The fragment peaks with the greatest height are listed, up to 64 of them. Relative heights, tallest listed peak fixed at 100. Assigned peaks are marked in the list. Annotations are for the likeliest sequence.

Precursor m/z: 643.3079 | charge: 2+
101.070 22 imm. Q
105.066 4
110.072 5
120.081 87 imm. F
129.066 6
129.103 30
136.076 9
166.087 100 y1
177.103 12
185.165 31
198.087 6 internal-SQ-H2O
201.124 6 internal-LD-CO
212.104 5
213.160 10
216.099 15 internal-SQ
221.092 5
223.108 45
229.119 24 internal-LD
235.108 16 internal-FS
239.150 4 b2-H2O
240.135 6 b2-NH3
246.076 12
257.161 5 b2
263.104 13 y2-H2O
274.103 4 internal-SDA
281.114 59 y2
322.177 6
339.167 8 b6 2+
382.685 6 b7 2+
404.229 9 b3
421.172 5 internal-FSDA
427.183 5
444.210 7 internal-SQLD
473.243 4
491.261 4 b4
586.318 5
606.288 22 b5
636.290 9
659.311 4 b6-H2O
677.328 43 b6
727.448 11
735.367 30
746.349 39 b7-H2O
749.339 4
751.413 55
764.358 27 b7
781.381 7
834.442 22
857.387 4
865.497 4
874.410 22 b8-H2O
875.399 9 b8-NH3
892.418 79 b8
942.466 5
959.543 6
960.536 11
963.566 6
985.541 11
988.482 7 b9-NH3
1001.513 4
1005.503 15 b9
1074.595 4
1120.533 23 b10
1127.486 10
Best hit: KQFSDASQLDF [99%]
Modifications: none
Calculated monoisotopic mass: 1284.5986 Da
Matched intensity: 64%
Backbone bonds with an ion: 9 of 10
Source protein: Partitioning defective 3 homolog (PARD3, Q8TEW0)
Neutral mass: 1284.601 Da
Residues whose order the peaks leave open: K1-Q2

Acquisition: Derived from Homo sapiens. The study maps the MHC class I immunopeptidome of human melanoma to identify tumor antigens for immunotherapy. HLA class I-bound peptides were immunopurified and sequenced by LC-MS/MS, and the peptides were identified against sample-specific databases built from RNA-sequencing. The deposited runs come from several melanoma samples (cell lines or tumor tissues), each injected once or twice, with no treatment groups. Recorded for this sample: extract: MHC class I immunoprecipitated peptides. A protease was not used on the sample before the peptides were measured. Measurements were performed with orbitrap as the instrument.